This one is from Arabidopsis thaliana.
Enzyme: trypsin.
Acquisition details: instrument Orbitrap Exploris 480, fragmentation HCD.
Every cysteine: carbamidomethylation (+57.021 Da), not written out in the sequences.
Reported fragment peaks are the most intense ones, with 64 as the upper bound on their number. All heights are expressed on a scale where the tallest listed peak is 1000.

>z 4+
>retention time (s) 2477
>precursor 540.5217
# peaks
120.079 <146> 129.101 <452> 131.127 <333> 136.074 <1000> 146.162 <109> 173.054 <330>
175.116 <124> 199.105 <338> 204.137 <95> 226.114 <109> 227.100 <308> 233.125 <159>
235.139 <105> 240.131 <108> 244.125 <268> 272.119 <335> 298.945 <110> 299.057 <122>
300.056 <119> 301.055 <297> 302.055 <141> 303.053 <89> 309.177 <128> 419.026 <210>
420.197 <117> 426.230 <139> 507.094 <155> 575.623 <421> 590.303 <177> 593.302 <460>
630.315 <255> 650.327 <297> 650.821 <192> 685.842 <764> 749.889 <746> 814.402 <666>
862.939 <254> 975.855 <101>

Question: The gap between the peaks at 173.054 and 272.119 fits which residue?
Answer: The residue mass of valine (V) is 99.068, which matches the gap of 99.065.

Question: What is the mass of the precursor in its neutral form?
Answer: The value is 2158.058 Da, the product of (m/z − 1.00728) and 4.

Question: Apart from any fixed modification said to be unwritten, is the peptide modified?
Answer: Negative.

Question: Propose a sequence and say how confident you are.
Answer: DGVYPEKANPGREGVGLNMR (confident)

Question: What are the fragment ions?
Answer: y1 175.116, y3 420.197, y5 590.303, y11^2 593.302, y12^2 650.327, y13^2 685.842, y14^2 749.889, y15^2 814.402, y16^2 862.939, y16^3 575.623, b2 173.054, b3 272.119, a3 244.125, internal PE-CO 199.105, internal PE 227.100, internal PEKA 426.230, imm. Y 136.074

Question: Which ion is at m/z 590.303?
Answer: Ion y5 is the peak at m/z 590.303: the last 5 residues (GLNMR), charge 1+.

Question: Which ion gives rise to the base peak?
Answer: m/z 136.074 represents imm. Y, namely the immonium ion of tyrosine.